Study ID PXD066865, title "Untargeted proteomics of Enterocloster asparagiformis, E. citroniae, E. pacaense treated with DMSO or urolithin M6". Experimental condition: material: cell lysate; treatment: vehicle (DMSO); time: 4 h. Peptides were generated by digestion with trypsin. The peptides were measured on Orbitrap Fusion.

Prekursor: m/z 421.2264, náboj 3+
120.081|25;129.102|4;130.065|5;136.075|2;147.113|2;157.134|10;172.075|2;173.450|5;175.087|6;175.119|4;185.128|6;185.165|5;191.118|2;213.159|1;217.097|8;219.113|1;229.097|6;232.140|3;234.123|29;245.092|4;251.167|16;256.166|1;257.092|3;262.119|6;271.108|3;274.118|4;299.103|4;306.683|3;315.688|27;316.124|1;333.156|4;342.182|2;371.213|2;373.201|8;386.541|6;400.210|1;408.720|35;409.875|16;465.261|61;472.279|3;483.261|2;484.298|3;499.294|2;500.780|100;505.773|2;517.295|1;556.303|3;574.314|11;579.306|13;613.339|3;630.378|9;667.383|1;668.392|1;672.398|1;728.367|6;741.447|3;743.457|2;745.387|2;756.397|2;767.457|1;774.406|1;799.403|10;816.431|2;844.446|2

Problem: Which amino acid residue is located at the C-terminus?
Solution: Arginine, symbol R.

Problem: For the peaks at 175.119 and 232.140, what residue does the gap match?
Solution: Measured gap 57.021 versus residue mass 57.021: a match to glycine (G).

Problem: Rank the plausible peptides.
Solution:
1) NFALADEIRGR - 99%

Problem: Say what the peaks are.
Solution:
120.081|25 imm F;129.102|4 ?;130.065|5 ?;136.075|2 ?;147.113|2 ?;157.134|10 internal AL-CO;172.075|2 ?;173.450|5 ?;175.087|6 ?;175.119|4 y1;185.128|6 internal AL;185.165|5 ?;191.118|2 internal FA-CO;213.159|1 ?;217.097|8 ?;219.113|1 internal FA;229.097|6 ?;232.140|3 y2;234.123|29 a2;245.092|4 b2-NH3;251.167|16 y4²⁺;256.166|1 internal ALA;257.092|3 ?;262.119|6 b2;271.108|3 ?;274.118|4 ?;299.103|4 ?;306.683|3 y5-H2O²⁺;315.688|27 y5²⁺;316.124|1 ?;333.156|4 b3;342.182|2 ?;371.213|2 y3-NH3;373.201|8 y6²⁺;386.541|6 ?;400.210|1 y7-NH3²⁺;408.720|35 y7²⁺;409.875|16 ?;465.261|61 y8²⁺;472.279|3 ?;483.261|2 ?;484.298|3 y4-NH3;499.294|2 ?;500.780|100 y9²⁺;505.773|2 ?;517.295|1 ?;556.303|3 ?;574.314|11 y10²⁺;579.306|13 ?;613.339|3 y5-NH3;630.378|9 ?;667.383|1 ?;668.392|1 ?;672.398|1 ?;728.367|6 y6-NH3;741.447|3 ?;743.457|2 ?;745.387|2 ?;756.397|2 ?;767.457|1 ?;774.406|1 ?;799.403|10 y7-NH3;816.431|2 y7;844.446|2 ?

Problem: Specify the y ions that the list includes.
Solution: y1, y2, y4, y5, y6, y7, y8, y9 and y10.